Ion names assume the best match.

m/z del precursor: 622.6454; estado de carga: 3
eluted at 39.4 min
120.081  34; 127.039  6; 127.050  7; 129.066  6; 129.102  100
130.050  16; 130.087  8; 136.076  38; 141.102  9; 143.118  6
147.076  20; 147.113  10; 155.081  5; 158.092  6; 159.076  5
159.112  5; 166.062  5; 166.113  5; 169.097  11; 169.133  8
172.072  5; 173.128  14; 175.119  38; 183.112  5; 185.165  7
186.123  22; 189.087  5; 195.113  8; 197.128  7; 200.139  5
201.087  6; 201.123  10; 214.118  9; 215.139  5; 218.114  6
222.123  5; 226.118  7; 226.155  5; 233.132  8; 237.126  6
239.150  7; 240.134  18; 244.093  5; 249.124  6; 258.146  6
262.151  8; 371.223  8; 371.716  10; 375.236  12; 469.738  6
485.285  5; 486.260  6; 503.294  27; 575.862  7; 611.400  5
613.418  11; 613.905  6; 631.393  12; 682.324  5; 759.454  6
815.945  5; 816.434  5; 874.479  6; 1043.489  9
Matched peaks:
y(1): 175.119
y(2): 262.151
y(3): 375.236
y(4): 503.294
y(5): 631.393
y(6): 759.454
y(7): 874.479
b(2): 172.072
b(12)++: 682.324
y(1)-NH3: 158.092
y(4)-H2O: 485.285
y(6)-H2O++: 371.223
y(6)-NH3++: 371.716
b(10)-CH4SO: 1043.489
F immonium: 120.081
Proposed sequence: GNGM(+15.99)VRDVFDQKQLSR
Probability: 0.99
Competing matches: none
Mods: oxidation on M4; Elemental formula: C77H128N26O26S; Precursor error: -3.8 ppm; Intensity explained: 28%; Observed mass: 1864.914 Da; Stretches of unproven order: G1-N2, G3-F9

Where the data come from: Proteolytic enzyme: trypsin. Instrument and fragmentation method: Q Exactive, HCD.